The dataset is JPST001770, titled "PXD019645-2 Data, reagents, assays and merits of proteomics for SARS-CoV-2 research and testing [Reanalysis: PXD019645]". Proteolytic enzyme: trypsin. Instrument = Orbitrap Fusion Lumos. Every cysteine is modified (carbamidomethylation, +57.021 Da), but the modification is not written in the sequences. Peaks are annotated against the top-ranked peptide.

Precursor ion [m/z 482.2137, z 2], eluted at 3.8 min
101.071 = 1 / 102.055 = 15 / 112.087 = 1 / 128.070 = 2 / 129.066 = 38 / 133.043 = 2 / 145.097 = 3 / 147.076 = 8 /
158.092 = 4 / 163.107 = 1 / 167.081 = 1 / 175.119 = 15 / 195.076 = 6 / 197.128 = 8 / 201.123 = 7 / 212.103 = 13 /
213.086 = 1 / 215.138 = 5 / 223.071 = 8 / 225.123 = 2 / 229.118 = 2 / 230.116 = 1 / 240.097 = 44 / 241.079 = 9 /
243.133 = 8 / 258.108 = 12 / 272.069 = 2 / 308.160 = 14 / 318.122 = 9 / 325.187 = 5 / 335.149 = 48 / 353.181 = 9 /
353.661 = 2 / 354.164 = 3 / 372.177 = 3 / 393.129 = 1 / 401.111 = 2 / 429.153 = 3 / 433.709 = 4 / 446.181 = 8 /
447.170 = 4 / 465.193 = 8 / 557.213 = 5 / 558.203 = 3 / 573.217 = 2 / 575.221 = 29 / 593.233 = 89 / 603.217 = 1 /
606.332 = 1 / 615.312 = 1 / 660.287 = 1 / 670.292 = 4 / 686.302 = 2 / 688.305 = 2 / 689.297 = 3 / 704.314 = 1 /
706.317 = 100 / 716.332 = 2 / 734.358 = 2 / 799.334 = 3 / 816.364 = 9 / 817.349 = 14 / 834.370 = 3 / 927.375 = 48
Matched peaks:
y1 +R: 175.119
y2 +C: 335.149
y4 +EE: 593.233
y5 +L: 706.317
y5(2+): 353.661
y6 +Q: 834.370
b2 +EQ: 258.108
y1-NH3: 158.092
y2-NH3: 318.122
y3-H2O: 446.181
y4-H2O: 575.221
y5-H2O: 688.305
y5-NH3: 689.297
y6-H2O: 816.364
y6-NH3: 817.349
b2-H2O: 240.097
b2-NH3: 241.079
b3-H2O: 353.181
b3-NH3: 354.164
a1: 102.055
a2: 230.116
int. LE-CO: 215.138
int. LE-H2O: 225.123
int. LE: 243.133
int. LEE: 372.177
Q immonium: 101.071
R-NH3 immonium: 112.087
C(cam) immonium: 133.043
ID: EQLEECR
Probability: 98%
Modified residues: only the fixed ones
Monoisotopic mass: 962.4127 Da
Explained intensity: 67%
Bond coverage: 5 of 6